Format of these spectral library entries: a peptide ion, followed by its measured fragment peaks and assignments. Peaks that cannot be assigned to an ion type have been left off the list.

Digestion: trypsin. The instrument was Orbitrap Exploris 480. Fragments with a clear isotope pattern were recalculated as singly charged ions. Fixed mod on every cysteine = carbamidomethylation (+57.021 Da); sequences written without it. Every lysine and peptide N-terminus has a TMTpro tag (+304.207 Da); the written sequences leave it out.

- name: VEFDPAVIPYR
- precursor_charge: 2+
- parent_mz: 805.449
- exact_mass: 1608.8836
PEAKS
169.096   11 internal PA
175.119   52 y1
268.165   52 internal PAV
305.214   34 cleaved tag
376.287   34 a1
381.248   20 internal PAVI
404.281   45 b1
418.208   84 y3-NH3
435.234   53 y3
533.324   31 b2
795.419   216 b4
815.475   999 y7
963.512   52 b6
1206.613   18 y10
1609.886   218 prec
END
Match probability: 99%

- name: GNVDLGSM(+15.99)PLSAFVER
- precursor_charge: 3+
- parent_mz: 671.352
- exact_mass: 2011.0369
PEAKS
120.080   209 Imm-F
158.092   46 y1-NH3
175.118   281 y1
305.214   207 cleaved tag
476.277   179 b2
550.296   36 y4
575.347   85 b3
690.372   646 b4
708.363   194 y6
719.349   220 y13++
803.453   63 b5
821.451   132 y7
860.476   79 b6
918.502   999 y8
929.499   41 b7-H2O
END
Match probability: 99%